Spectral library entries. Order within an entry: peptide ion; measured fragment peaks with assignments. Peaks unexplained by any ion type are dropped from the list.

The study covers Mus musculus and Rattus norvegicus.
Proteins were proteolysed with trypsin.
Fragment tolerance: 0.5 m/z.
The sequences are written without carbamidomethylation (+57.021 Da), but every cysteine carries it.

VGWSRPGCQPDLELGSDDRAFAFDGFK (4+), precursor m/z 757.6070
351.23 7 (y(3))
514.96 21 (b(9)²⁺)
586.32 21 (b(5))
587.45 30 (y(10)²⁺)
621.04 7 (b(11)²⁺)
667.63 43 (y(18)³⁺)
677.48 8 (b(12)²⁺)
688.64 7 (y(12)²⁺)
717.05 57 (y(13)²⁺)
773.62 33 (y(14)²⁺)
815.10 67 (y(22)³⁺)
838.16 32 (y(15)²⁺)
867.16 20 (y(23)³⁺)
894.81 21 (y(16)²⁺)
896.11 100 (y(24)³⁺)
900.55 7 (b(8))
1000.79 63 (y(18)²⁺)
1028.60 12 (b(9))
1290.47 7 (y(23)-H2O²⁺)
Estimated probability: 0.99

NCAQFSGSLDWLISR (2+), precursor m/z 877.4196
346.12 16 (b(3))
375.21 18 (y(3))
474.16 20 (b(4))
488.38 32 (y(4))
604.32 25 (b(5)-NH3)
621.27 23 (b(5))
674.42 46 (y(5))
675.41 23 (y(5)+i)
789.47 55 (y(6))
790.41 28 (y(6)+i)
902.67 29 (y(7))
903.65 18 (y(7)+i)
989.64 41 (y(8))
990.54 30 (y(8)+i)
1046.57 89 (y(9))
1047.63 62 (y(9)+i)
1080.54 21 (b(10))
1133.62 100 (y(10))
1280.71 73 (y(11))
Estimated probability: 0.99